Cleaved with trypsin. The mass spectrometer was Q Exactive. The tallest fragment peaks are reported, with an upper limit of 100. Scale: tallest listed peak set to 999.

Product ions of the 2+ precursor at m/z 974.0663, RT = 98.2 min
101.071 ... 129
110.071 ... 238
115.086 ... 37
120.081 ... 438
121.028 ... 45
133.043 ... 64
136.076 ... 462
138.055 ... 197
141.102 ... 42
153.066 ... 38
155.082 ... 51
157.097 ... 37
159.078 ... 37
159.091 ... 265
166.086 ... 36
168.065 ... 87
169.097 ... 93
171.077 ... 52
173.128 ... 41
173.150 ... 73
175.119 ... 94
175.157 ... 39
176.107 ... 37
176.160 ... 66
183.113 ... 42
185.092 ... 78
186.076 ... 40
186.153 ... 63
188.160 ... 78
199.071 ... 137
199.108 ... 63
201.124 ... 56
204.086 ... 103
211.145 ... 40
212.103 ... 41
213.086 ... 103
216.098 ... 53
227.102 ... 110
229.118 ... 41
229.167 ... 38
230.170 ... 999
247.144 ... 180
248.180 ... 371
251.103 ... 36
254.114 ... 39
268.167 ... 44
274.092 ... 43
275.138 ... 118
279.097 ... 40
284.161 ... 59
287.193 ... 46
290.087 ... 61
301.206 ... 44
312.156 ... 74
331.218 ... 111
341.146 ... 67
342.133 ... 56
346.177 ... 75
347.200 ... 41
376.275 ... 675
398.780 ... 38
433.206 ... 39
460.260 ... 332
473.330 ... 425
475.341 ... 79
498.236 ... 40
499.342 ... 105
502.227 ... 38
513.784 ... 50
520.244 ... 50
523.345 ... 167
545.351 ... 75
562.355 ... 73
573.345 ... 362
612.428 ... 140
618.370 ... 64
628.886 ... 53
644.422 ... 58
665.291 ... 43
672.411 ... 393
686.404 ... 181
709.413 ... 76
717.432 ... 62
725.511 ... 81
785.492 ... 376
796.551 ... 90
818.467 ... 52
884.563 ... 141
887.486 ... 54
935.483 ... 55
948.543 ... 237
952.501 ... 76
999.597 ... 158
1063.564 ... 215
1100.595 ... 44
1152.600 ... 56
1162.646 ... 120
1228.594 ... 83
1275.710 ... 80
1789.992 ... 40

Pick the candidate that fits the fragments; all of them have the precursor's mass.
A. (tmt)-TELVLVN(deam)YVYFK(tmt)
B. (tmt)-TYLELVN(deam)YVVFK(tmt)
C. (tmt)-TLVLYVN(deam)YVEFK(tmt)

Selected: A, (tmt)-TELVLVN(deam)YVYFK(tmt).

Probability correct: 99%
What each peak is: {"230.17": "tag ion", "376.28": "y1", "136.08": "immonium Y", "120.08": "immonium F", "672.41": "b4", "785.49": "b5", "573.35": "b3", "460.26": "b2", "948.54": "y5", "1063.56": "y6", "686.40": "y3", "523.35": "y2", "999.60": "b7", "884.56": "b6", "1162.65": "b8", "331.22": "b1", "1275.71": "y8", "545.35": "a3", "644.42": "a4"}